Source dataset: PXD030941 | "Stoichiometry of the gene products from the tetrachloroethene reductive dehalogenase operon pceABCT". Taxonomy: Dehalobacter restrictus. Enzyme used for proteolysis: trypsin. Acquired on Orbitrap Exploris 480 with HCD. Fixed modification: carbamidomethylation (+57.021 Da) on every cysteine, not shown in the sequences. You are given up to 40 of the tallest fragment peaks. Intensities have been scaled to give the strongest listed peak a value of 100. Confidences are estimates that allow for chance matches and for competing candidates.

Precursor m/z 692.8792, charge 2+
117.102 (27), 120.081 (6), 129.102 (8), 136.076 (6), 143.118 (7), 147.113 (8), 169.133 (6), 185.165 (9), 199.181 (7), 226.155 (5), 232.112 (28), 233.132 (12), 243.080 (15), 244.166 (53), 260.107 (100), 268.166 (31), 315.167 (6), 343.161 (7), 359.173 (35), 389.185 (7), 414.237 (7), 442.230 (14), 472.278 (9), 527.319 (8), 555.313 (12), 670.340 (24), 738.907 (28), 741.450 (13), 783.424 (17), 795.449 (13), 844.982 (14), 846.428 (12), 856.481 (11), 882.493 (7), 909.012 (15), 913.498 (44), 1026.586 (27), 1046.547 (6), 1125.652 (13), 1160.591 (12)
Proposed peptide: VCVIGN(+0.98)GLVIDPK 99%
Formula: C61H105N15O19S
Bond coverage: 7 of 12
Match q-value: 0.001
Source protein: Adenylosuccinate synthetase (purA, A0A857DMI8)
Taxon: Dehalobacter restrictus
Precursor neutral mass: 1383.744 Da
Fragment assignments:
147.113 → y(1)
244.166 → y(2)
472.278 → y(4)
741.450 → y(7)
856.481 → y(8)
1026.586 → y(10)
1125.652 → y(11)
260.107 → b(2)
359.173 → b(3)
129.102 → y(1)-H2O
226.155 → y(2)-H2O
232.112 → a(2)
343.161 → int. IGN(+0.98)G